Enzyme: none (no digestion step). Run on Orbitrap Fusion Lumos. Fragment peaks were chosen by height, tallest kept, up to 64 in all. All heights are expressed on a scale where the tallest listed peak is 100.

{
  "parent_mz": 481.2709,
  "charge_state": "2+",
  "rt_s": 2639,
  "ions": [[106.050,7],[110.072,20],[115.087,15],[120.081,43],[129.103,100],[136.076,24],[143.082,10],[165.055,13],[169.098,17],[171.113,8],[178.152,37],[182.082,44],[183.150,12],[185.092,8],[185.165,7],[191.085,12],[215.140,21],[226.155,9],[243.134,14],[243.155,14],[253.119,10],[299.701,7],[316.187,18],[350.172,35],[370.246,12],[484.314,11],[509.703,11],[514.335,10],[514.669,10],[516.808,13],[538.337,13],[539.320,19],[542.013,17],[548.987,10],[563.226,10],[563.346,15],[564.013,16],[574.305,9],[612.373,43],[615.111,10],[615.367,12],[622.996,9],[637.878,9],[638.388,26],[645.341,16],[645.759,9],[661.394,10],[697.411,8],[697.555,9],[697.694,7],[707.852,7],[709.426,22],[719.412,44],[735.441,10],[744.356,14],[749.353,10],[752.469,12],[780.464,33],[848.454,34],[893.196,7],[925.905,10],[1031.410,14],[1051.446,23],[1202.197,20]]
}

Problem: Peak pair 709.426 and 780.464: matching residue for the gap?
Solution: The residue matching the gap of 71.038 is alanine (A), residue mass 71.037.

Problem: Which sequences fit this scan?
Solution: {"LEKLQPAY": "99%"}

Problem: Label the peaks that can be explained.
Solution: 182.082 [y1]; 253.119 [y2]; 350.172 [y3]; 719.412 [y6]; 848.454 [y7]; 243.134 [b2]; 484.314 [b4]; 612.373 [b5]; 709.426 [b6]; 780.464 [b7]; 215.140 [a2]; 752.469 [a7]; 370.246 [internal KLQ]; 136.076 [imm Y]